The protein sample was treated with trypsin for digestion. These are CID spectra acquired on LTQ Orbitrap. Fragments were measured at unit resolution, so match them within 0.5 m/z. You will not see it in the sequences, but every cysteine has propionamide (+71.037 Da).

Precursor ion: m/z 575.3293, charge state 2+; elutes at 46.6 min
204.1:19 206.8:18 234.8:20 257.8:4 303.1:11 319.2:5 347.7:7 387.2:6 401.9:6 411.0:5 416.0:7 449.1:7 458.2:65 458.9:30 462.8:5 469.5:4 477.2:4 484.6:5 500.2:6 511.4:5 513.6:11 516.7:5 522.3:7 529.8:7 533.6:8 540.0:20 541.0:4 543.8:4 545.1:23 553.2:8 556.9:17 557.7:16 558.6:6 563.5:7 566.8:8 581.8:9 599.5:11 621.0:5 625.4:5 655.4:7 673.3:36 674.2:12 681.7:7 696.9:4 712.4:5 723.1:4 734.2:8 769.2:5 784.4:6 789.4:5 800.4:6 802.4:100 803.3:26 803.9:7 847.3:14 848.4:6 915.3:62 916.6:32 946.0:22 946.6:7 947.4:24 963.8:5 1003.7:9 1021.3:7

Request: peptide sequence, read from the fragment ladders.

Neutral precursor mass: 1148.644 Da, from m/z 575.3293 at charge 2+.

The y ions, taken from the C-terminus, build up from water plus a proton (19.018):
y2 204.1: +185.1 = a gap (could be A + N, or G + K/Q, in either order)
y3 303.1: +99.0 = V
y5 545.1: +242.0 = a gap (could be E + L/I, or K/Q + N, in either order)
y6 673.3: +128.2 = K/Q
y7 802.4: +129.1 = E
y8 915.3: +112.9 = L/I
From: last y ion; to: whole peptide (MH+); difference: 234.4 = a gap (could be A + Y, or F + S, or H + P, or M(+15.99) + S, in either order)

b-ion series, N-terminus onward, starting at 1.007 (a proton):
b2 234.8: +233.8 = a gap (could be A + Y, or F + S, or H + P, or M(+15.99) + S, in either order)
b4 477.2: +242.4 = a gap (could be E + L/I, or K/Q + N, in either order)
b6 734.2: +257.0 = a gap (could be A + W, or E + K/Q, or R + T, in either order)
b7 847.3: +113.1 = L/I
b8 946.6: +99.3 = V
Delta mass, final b ion to full peptide (MH+ minus water): 185.0 = a gap (could be A + N, or G + K/Q, in either order)

b 734.2 plus y 545.1 differs from the neutral mass plus two protons by 128.6 = E

So far the sequence reads {233.8}LE(K/Q)ELV{185.1}, with masses in place of the unread parts. L is written for L/I.

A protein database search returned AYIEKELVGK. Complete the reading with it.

AY weighs 234.100, for the gap of 233.8.
GK weighs 185.116, for the gap of 185.1.
Its calculated mass is 1148.644 Da, and the precursor gives 1148.644.

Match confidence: 99%
Assignments: 204.1 [y2], 206.8 [a2], 234.8 [b2], 303.1 [y3], 458.2 [y8²⁺], 477.2 [b4], 540.0 [y9²⁺], 545.1 [y5], 655.4 [y6-H2O], 673.3 [y6], 674.2 [y6 M+1], 734.2 [b6], 784.4 [y7-H2O], 802.4 [y7], 803.3 [y7 M+1], 847.3 [b7], 848.4 [b7 M+1], 915.3 [y8], 946.6 [b8]